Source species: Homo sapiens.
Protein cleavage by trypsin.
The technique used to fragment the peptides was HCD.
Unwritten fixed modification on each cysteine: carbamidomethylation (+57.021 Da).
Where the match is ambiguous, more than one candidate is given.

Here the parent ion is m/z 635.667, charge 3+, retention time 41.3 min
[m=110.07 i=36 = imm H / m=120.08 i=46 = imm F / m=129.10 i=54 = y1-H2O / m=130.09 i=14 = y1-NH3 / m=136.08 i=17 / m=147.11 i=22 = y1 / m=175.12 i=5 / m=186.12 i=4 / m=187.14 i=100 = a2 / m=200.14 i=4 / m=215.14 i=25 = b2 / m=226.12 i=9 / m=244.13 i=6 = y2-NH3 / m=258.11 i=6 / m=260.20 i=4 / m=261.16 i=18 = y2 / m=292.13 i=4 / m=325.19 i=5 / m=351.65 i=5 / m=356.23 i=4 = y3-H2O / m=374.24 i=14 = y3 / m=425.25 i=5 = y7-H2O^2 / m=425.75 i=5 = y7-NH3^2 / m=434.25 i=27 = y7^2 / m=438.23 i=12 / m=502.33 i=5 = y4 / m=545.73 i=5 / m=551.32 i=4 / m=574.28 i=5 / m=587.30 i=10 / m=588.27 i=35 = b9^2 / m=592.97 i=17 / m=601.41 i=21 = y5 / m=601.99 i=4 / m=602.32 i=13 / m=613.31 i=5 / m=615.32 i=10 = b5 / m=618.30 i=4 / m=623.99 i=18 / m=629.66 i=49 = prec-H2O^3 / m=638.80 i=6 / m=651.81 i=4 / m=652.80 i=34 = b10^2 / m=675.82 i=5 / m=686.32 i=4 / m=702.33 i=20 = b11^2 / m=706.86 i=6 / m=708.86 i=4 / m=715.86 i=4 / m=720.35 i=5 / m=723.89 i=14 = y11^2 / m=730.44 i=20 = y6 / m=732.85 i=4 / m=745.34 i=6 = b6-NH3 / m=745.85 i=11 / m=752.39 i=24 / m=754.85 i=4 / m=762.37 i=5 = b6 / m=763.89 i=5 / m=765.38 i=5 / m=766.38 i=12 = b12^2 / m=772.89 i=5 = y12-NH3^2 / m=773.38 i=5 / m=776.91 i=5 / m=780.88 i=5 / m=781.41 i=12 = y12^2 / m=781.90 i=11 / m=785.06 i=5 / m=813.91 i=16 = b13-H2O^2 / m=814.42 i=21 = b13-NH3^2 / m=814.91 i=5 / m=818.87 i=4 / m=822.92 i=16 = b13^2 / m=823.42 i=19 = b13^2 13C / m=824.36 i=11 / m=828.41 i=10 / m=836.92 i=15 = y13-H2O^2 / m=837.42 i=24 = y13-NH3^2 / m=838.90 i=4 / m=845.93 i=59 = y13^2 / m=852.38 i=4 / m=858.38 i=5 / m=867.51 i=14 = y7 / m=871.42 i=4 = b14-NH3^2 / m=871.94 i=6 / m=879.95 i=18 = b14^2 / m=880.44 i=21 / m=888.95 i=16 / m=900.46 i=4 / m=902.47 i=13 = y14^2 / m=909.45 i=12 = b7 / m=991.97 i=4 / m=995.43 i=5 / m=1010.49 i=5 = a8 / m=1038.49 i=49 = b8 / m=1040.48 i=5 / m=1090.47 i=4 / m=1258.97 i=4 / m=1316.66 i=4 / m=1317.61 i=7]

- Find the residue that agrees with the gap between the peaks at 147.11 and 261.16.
  The gap equals 114.05 and corresponds to asparagine (N), which has a residue mass of 114.04.

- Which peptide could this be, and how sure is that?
  TLEDRFFEHEVKLNK
P(correct): 99%
Alternatives: -